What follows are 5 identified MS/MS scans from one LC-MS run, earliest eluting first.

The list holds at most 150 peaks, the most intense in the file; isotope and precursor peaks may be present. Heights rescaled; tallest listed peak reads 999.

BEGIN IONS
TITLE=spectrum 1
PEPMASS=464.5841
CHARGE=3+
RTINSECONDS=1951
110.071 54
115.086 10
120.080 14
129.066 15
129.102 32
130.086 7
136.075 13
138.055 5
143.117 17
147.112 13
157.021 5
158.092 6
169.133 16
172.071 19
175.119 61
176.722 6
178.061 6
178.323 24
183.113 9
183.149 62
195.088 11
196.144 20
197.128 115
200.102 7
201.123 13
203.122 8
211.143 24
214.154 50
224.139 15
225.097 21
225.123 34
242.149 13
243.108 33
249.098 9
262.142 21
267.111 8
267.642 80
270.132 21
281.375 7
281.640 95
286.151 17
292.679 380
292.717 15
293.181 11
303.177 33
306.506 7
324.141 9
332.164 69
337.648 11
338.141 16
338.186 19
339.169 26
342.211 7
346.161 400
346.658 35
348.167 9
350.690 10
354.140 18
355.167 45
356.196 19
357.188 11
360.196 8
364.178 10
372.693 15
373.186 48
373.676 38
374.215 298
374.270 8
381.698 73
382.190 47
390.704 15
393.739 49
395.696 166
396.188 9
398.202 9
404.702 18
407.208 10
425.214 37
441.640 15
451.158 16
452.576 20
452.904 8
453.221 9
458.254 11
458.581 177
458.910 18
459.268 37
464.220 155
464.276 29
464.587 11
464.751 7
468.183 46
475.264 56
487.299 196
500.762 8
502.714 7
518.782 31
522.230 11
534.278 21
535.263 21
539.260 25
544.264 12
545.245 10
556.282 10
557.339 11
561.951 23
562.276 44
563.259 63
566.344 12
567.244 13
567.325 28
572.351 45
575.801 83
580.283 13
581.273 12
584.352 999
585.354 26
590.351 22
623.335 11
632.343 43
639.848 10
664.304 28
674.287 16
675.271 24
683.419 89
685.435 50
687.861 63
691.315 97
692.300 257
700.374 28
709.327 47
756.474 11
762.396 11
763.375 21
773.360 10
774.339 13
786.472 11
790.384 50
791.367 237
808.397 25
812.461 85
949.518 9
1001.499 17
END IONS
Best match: QLNSHEVPLAQR (prob. 99%)
Modified residues: none
Molecular formula: C59H98N20O19
Mass error: -0.9 ppm
Share of listed intensity explained: 73%
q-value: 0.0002
Measured neutral mass: 1390.730 Da
Ion assignments: 110.071 imm H | 158.092 y1-NH3 | 169.133 internal VP-CO | 175.119 y1 | 183.149 internal PL-CO | 197.128 internal VP | 200.102 internal AQ | 211.143 internal PL | 214.154 a2 | 224.139 b2-H2O | 225.097 internal SH | 225.123 b2-NH3 | 242.149 b2 | 249.098 internal HE-H2O | 267.111 internal HE | 281.640 b5-H2O^2+ | 286.151 y2-NH3 | 292.679 y5^2+ | 293.181 y5^2+ iso1 | 303.177 y2 | 338.186 b3-H2O | 339.169 b3-NH3 | 342.211 y6^2+ | 346.161 b6-H2O^2+ | 354.140 internal SHE | 355.167 b6^2+ | 356.196 b3 | 357.188 y3-NH3 | 374.215 y3 | 395.696 b7-H2O^2+ | 396.188 b7-NH3^2+ | 404.702 b7^2+ | 425.214 b4-H2O | 458.581 p-H2O^3+ | 464.587 p^3+ | 468.183 internal NSHE | 475.264 y8^2+ | 487.299 y4 | 500.762 b9-H2O^2+ | 518.782 y9^2+ | 562.276 b5-H2O | 563.259 b5-NH3 | 567.325 y5-NH3 | 575.801 y10^2+ | 580.283 b5 | 584.352 y5 | 585.354 y5 iso1 | 623.335 y11-H2O^2+ | 632.343 y11^2+ | 683.419 y6 | 691.315 b6-H2O | 692.300 b6-NH3 | 709.327 b6 | 790.384 b7-H2O | 791.367 b7-NH3 | 808.397 b7 | 812.461 y7 | 949.518 y8 | 1001.499 b9-NH3

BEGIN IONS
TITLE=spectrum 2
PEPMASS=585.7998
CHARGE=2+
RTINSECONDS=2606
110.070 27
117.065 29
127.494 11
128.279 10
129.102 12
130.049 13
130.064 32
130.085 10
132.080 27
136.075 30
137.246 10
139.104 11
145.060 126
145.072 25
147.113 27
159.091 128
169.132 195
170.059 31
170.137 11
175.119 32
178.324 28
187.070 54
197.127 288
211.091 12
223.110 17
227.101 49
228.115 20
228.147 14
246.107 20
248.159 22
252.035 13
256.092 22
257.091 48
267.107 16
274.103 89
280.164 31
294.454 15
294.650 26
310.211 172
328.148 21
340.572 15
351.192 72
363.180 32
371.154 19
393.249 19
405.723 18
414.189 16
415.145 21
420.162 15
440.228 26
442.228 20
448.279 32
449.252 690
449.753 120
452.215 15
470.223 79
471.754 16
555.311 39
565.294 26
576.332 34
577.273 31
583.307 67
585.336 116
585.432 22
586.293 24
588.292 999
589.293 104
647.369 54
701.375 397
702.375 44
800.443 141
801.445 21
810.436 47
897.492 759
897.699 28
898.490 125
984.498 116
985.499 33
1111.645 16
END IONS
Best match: SGEPVLPQGMR (prob. 99%)
Modified residues: none
Molecular formula: C49H83N15O16S
Mass error: -1.1 ppm
Share of listed intensity explained: 78%
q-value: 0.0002
Measured neutral mass: 1169.585 Da
Ion assignments: 117.065 a2 | 145.060 b2 | 169.132 internal PV-CO | 170.137 internal PV-CO iso1 | 175.119 y1 | 187.070 internal GE | 197.127 internal PV | 227.101 internal EP | 246.107 a3 | 256.092 b3-H2O | 274.103 b3 | 294.650 y5^2+ | 310.211 internal PVL | 351.192 y6^2+ | 363.180 y3 | 371.154 b4 | 442.228 a5 | 449.252 y8^2+ | 449.753 y8^2+ iso1 | 452.215 b5-H2O | 470.223 b5 | 555.311 a6 | 565.294 b6-H2O | 583.307 b6 | 588.292 y5 | 589.293 y5 iso1 | 701.375 y6 | 702.375 y6 iso1 | 800.443 y7 | 801.445 y7 iso1 | 897.492 y8 | 898.490 y8 iso1
Probable second peptide in the scan: WSSYAQSLTK (2+), giving 147.113 y1 | 248.159 y2 | 448.279 y4 | 576.332 y5 | 647.369 y6 | 810.436 y7 | 984.498 y9

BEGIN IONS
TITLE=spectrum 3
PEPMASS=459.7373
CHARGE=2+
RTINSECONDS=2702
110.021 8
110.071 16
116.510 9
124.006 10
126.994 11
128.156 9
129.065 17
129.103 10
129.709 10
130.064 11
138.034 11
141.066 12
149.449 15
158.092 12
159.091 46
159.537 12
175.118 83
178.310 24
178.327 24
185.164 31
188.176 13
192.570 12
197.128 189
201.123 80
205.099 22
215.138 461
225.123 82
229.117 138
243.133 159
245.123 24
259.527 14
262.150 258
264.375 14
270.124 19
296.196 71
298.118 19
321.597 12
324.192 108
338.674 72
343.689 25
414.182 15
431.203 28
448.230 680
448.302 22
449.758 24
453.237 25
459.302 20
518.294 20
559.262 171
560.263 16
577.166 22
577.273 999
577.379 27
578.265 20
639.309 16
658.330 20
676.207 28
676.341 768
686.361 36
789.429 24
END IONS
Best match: ELVEWSR (prob. 99%)
Modified residues: none
Molecular formula: C41H63N11O13
Mass error: -0.7 ppm
Share of listed intensity explained: 83%
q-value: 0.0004
Measured neutral mass: 917.460 Da
Ion assignments: 158.092 y1-NH3 | 159.091 imm W | 175.118 y1 | 201.123 internal VE-CO | 215.138 a2 | 225.123 b2-H2O | 229.117 internal VE | 243.133 b2 | 245.123 y2-NH3 | 262.150 y2 | 324.192 b3-H2O | 338.674 y5^2+ | 431.203 y3-NH3 | 448.230 y3 | 453.237 b4-H2O | 559.262 y4-H2O | 560.263 y4-H2O iso1 | 577.273 y4 | 639.309 b5-H2O | 658.330 y5-H2O | 676.341 y5 | 789.429 y6

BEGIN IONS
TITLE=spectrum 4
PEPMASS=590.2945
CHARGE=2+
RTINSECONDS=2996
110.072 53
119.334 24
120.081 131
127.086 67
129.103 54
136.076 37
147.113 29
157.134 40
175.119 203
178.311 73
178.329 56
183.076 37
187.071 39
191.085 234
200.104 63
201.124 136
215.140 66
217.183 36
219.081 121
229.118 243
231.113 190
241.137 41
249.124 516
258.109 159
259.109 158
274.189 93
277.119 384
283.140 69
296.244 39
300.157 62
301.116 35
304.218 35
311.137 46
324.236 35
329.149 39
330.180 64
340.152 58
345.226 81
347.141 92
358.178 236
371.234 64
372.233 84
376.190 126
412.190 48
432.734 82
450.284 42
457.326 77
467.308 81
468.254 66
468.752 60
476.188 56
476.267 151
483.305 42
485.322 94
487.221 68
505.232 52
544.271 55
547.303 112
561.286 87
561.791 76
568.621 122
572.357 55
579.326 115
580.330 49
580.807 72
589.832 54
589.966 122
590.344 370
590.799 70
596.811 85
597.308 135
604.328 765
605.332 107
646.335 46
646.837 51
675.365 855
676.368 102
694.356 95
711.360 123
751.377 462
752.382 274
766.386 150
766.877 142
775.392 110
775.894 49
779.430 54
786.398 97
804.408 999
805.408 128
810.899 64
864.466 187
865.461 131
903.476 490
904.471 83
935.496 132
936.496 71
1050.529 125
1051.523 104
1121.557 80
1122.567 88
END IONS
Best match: EFVEAGAMAVR (prob. 99%)
Modified residues: none
Molecular formula: C51H82N14O16S
Mass error: -0.8 ppm
Share of listed intensity explained: 50%
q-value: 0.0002
Measured neutral mass: 1178.574 Da
Ion assignments: 120.081 imm F | 175.119 y1 | 200.104 internal AGA | 201.124 internal VE-CO | 229.118 internal VE | 249.124 a2 | 258.109 internal EAG | 259.109 b2-H2O | 274.189 y2 | 277.119 b2 | 300.157 internal VEA | 329.149 internal EAGA | 345.226 y3 | 358.178 b3-H2O | 376.190 b3 | 476.267 y4 | 487.221 b4-H2O | 505.232 b4 | 547.303 y5 | 604.328 y6 | 605.332 y6 iso1 | 675.365 y7 | 676.368 y7 iso1 | 786.398 y8-H2O | 804.408 y8 | 805.408 y8 iso1 | 903.476 y9

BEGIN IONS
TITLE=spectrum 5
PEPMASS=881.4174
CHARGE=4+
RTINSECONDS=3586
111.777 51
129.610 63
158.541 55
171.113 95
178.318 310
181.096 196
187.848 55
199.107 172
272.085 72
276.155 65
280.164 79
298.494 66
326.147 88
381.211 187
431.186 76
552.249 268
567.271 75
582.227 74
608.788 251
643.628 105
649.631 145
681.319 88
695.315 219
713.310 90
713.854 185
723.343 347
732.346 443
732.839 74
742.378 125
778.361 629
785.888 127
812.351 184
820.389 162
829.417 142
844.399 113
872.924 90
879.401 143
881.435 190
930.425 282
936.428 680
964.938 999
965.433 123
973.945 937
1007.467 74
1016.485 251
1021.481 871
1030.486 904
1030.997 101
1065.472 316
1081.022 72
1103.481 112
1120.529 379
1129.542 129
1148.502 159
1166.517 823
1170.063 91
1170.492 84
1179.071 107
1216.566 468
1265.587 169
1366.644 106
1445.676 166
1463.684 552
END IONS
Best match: TSHATGEQPGHIPLGSSSDSLPTVTEGTPEFEEK (prob. 99%)
Modified residues: none
Molecular formula: C150H232N40O58
Mass error: -0.8 ppm
Share of listed intensity explained: 81%
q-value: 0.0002
Measured neutral mass: 3521.640 Da
Ion assignments: 171.113 internal LG | 181.096 internal PT-H2O | 199.107 internal PT | 276.155 y2 | 326.147 b3 | 552.249 b11^2+ | 608.788 b12^2+ | 649.631 b20^3+ | 713.854 b14^2+ | 723.343 y13-H2O^2+ | 732.346 y13^2+ | 742.378 b15^2+ | 778.361 y6 | 785.888 b16^2+ | 812.351 b8 | 820.389 b17-H2O^2+ | 872.924 b18^2+ | 879.401 y7 | 930.425 b19^2+ | 936.428 y8 | 964.938 b20-H2O^2+ | 965.433 b20-H2O^2+ iso1 | 973.945 b20^2+ | 1021.481 b21-H2O^2+ | 1030.486 b21^2+ | 1065.472 y9 | 1103.481 b11 | 1120.529 b23-H2O^2+ | 1129.542 b23^2+ | 1148.502 y10-H2O | 1166.517 y10 | 1170.063 b24-H2O^2+ | 1179.071 b24^2+ | 1216.566 b12 | 1265.587 y11 | 1366.644 y12 | 1445.676 y13-H2O | 1463.684 y13

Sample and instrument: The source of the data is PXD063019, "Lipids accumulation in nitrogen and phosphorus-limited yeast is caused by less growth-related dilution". Species in the dataset: Yarrowia lipolytica and Rhodotorula toruloides. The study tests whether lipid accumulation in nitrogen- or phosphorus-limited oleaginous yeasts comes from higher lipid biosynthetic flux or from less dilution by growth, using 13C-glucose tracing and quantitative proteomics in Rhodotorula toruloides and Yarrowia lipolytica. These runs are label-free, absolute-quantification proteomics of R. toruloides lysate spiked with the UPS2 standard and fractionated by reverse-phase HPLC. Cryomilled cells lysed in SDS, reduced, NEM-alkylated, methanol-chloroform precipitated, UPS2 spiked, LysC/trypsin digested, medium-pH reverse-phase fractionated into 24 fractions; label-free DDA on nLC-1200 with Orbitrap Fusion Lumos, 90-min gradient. Sample conditions: strain: IFO0880; material: cells; method: label-free data-dependent acquisition, Orbitrap Fusion Lumos. The protein sample was treated with trypsin for digestion. Fragmentation | HCD.